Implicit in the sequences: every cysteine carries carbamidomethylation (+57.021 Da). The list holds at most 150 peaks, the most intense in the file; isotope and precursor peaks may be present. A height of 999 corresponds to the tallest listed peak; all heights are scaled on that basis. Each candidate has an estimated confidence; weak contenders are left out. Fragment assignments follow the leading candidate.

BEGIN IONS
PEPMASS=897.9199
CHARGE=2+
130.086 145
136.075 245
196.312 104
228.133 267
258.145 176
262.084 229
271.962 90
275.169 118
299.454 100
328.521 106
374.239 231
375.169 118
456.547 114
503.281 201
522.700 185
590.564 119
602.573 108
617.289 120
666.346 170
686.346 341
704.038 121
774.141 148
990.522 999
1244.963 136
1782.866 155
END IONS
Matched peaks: 275.169 [y2 +QK], 374.239 [y3 +V], 503.281 [y4 +E], 666.346 [y5 +Y], 990.522 [y8 +PNL], 228.133 [b2 +IN], 375.169 [b3 +M(+15.99)], 130.086 [y1-NH3], 258.145 [y2-NH3], 262.084 [int. NM(+15.99)], 617.289 [int. PNLYE], 136.075 [immonium Y]
Call: INM(+15.99)NSNDPNLYEVQK 0.99
Mods: oxidation on M3
Precursor error: -0.1 ppm
Share of listed intensity explained: 62%
Cleavages seen: 7 of 14
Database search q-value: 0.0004
From protein: Peptidoglycan hydrolase (SAMN05444388_11381, A0A1M5UBY8)
Position in protein: 246-260
Taxon: Flavobacterium johnsoniae
Precursor neutral mass: 1793.825 Da
Order not shown by the fragments: I1-N2, N4-D7, P8-L10, Q14-K15

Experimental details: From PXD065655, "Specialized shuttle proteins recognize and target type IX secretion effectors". Species: Flavobacterium johnsoniae. Sample details: strain: CJ1827 (streptomycin-resistant derivative of ATCC 17061); material: cell lysate; medium: Casitone Yeast Extract (CYE); extract: anti-GFP co-immunoprecipitation after DSSO cross-linking. Proteolysis: trypsin. Run on Q Exactive Plus. Note that fragments of known charge are reported as if singly charged.